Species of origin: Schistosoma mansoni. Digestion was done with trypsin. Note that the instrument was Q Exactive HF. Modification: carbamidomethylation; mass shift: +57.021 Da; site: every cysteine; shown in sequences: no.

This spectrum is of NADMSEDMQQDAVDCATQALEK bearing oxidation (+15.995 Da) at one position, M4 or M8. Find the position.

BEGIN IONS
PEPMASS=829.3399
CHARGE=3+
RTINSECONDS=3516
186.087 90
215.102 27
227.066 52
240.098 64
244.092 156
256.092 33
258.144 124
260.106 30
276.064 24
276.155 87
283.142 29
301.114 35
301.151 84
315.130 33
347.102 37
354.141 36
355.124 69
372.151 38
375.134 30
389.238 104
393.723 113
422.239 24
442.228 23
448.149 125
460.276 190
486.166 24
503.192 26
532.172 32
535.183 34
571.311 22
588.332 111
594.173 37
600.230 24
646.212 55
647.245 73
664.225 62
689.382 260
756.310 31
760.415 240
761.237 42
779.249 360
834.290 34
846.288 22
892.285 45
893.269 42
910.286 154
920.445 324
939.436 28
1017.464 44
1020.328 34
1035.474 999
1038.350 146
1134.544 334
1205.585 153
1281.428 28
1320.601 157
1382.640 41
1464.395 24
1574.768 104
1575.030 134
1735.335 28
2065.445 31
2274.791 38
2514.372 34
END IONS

The modification resides on M4; written in full, NADM[+15.9949]SEDMQQDAVDCATQALEK. The observation of b4 at 448.149, b6 at 664.225 and b7 at 779.249 is consistent with M4 and inconsistent with M8.

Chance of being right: 99%
Peak labels: y9 (1035.474), b7 (779.249), y10 (1134.544), y8 (920.445), y6 (689.382), y7 (760.415), y4 (460.276), y12 (1320.601), QD internal (244.092), b8 (910.286), y11 (1205.585), b9 (1038.350), b4 (448.149), y2-18 (258.144), y5 (588.332), y3 (389.238), b2 (186.087), y2 (276.155), ATQ internal (301.151), b6 (664.225), b6-18 (646.212), b8-18 (892.285), y9-18 (1017.464), b8-17 (893.269), b7-18 (761.237), QQD internal (372.151), DCA internal (347.102), b3 (301.114), b9-18 (1020.328), b5 (535.183), QDA internal (315.130), MQ internal (260.106), DMQ internal (375.134), b11 (1281.428), VD internal (215.102), DMQQ internal (503.192), DC internal (276.064), QALE internal (442.228), y5-17 (571.311), b8-64 (846.288)